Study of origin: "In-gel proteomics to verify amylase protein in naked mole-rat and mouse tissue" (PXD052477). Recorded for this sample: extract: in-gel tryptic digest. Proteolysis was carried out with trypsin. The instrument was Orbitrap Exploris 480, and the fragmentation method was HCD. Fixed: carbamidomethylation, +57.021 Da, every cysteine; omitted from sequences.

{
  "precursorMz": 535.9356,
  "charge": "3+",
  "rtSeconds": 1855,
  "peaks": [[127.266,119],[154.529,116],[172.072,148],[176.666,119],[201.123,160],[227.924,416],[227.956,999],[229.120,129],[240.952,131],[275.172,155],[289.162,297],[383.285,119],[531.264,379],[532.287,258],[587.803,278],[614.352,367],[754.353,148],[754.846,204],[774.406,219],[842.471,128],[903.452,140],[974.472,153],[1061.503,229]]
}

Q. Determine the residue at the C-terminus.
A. Arginine, i.e. R.

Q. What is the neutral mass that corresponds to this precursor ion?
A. It comes to 1604.785 Da, via (m/z − 1.00728) × 3.

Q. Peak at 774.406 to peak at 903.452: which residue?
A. The difference is 129.046, which corresponds to glutamate (E), residue mass 129.043.

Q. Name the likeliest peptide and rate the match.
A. GNIM[Oxidation]ISAEEIKDNR [near certain]

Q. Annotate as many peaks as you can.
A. 531.26 y9^2+, 289.16 y2, 587.80 y10^2+, 532.29 y4, 1061.50 y9, 774.41 y6, 974.47 y8, 172.07 b2, 903.45 y7

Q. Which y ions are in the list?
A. y2, y4, y6, y7, y8, y9 and y10.

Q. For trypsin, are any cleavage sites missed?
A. Yes: after K11 (1 in all).